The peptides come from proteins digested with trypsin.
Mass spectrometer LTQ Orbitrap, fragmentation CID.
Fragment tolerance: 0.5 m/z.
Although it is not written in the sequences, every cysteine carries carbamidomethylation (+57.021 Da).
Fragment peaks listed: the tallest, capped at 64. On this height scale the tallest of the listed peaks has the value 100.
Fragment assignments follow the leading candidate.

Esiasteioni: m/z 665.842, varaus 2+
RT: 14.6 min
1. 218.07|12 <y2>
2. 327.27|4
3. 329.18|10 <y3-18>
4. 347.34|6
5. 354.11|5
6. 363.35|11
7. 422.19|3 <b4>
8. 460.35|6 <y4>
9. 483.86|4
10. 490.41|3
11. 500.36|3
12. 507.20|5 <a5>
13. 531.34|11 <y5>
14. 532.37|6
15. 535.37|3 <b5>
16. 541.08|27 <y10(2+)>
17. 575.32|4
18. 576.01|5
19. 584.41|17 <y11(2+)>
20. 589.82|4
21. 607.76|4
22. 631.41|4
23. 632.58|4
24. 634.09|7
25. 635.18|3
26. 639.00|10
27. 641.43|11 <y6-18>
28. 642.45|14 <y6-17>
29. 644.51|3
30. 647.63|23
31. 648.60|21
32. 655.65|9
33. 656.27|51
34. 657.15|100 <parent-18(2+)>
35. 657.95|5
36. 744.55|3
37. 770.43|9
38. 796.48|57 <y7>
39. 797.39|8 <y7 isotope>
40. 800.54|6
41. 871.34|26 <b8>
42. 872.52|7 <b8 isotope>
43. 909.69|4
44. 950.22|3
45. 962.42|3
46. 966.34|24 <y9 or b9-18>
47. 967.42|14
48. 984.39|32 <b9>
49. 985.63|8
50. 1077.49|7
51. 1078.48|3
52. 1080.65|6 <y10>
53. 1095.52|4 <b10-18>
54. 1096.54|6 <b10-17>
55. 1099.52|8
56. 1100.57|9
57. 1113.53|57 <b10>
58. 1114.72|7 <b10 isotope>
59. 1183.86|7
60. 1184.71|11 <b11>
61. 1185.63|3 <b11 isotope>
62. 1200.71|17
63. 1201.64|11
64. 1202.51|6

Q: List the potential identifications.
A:
1) YSNGLHQAIEAK - 99%

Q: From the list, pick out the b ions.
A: b4, b5, b8, b9, b10 and b11.

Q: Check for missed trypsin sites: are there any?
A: None were missed.

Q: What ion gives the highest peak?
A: m/z 657.15 is due to parent-18(2+), that is, the whole peptide after loss of water.

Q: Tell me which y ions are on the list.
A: y2, y4, y5, y7, y10 and y11.